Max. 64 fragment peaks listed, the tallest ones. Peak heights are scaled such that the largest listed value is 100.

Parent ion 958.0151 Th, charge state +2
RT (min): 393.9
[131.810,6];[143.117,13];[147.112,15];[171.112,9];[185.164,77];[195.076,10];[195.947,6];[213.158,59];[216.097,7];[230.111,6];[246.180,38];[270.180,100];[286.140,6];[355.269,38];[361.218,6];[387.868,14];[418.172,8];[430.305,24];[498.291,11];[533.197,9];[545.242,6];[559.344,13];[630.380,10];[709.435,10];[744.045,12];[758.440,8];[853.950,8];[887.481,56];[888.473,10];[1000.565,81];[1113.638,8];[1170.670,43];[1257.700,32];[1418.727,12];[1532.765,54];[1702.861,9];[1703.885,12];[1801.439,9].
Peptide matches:
1. VIGIDC[Carbamidomethyl]SGIIEQAEAIVK | high, 99%
Precursor mass error: +1.3 ppm
Matched intensity: 78%
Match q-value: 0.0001
Observed mass: 1914.016 Da
Stretches of unproven order: V1-I2, G8-I9, A15-I16
Assigned peaks: 143.12 internal IG-CO; 147.11 y1+; 171.11 internal IG; 185.16 a2+; 213.16 b2+; 246.18 y2+; 270.18 b3+; 286.14 internal GID; 418.17 internal C[Carbamidomethyl]SGI; 430.31 y4+; 498.29 b5+; 559.34 y5+; 630.38 y6+; 758.44 y7+; 887.48 y8+; 1000.57 y9+; 1170.67 y11+; 1257.70 y12+; 1532.77 y14+; 1702.86 y16+

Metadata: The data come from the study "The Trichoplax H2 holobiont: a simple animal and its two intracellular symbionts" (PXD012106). Sample species: Trichoplax sp. H2. Recorded for this sample: material: whole animals. Enzyme used for proteolysis: trypsin. Recorded with HCD fragmentation (instrument: Q Exactive).